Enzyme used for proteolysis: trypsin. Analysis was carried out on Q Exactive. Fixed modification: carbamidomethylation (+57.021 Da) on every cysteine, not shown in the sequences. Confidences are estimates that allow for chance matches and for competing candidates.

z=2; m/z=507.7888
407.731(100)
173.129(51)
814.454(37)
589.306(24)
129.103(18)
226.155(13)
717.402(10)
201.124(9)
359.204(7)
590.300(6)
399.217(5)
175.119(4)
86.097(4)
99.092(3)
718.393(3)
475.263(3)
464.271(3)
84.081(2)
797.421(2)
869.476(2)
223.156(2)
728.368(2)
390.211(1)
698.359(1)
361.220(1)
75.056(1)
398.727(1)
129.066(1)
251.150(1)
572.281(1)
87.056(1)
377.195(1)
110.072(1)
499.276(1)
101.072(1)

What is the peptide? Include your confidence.
- SLPKNNSVR 99%

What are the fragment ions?
y1 175.119 | y3 361.220 | y4 475.263 | y5 589.306 | y6 717.402 | y6(2+) 359.204 | y7 814.454 | y7(2+) 407.731 | y8(2+) 464.271 | b2 201.124 | y5-NH3 572.281 | y7-NH3 797.421 | y7-H2O(2+) 398.727 | y7-NH3(2+) 399.217 | a2 173.129 | p-NH3(2+) 499.276 | internal-PK 226.155 | Imm-K-NH3 84.081 | Imm-L/I 86.097 | Imm-N 87.056

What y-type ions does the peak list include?
y1, y3, y4, y5, y6, y7 and y8.

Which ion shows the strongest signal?
Identity of m/z 407.731: y7(2+) - the last 7 residues (PKNNSVR), charge 2+.